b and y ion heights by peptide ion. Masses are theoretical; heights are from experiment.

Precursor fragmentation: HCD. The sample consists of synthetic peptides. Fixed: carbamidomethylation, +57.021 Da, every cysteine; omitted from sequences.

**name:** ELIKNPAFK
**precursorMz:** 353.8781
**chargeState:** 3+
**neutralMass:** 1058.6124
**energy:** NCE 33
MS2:
147.113 0.870 "y1"
231.639 0.540 "y4(2+)"
294.181 1.000 "y2"
352.708 0.110 "y6(2+)"
365.218 0.610 "y3"
409.250 0.030 "y7(2+)"
462.271 0.970 "y4"
576.314 0.190 "y5"
598.356 0.060 "b5"
704.409 0.110 "y6"

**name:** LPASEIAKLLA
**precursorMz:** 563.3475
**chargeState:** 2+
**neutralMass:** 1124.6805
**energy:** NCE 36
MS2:
203.139 0.811 "y2"
211.144 0.855 "b2"
282.181 0.300 "b3"
369.213 0.122 "b4"
405.740 0.667 "b8(2+)"
444.318 0.489 "y4"
462.282 0.378 "b9(2+)"
498.256 1.000 "b5"
506.806 0.656 "y10(2+)"
515.355 0.444 "y5"
611.340 0.222 "b6"
628.439 0.289 "y6"
682.377 0.367 "b7"
757.482 0.156 "y7"
810.472 0.922 "b8"
844.514 0.511 "y8"
915.551 0.522 "y9"
923.556 0.489 "b9"
1012.604 0.089 "y10"

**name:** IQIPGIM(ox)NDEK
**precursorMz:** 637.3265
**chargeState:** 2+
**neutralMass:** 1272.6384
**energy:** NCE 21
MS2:
242.150 0.710 "b2"
276.155 0.010 "y2"
355.234 0.490 "b3"
460.213 0.090 "y8(2+)"
516.755 0.150 "y9(2+)"
580.784 0.020 "y10(2+)"
622.392 0.010 "b6"
652.261 0.020 "y5"
822.366 0.020 "y7"
919.419 1.000 "y8"
1032.503 0.230 "y9"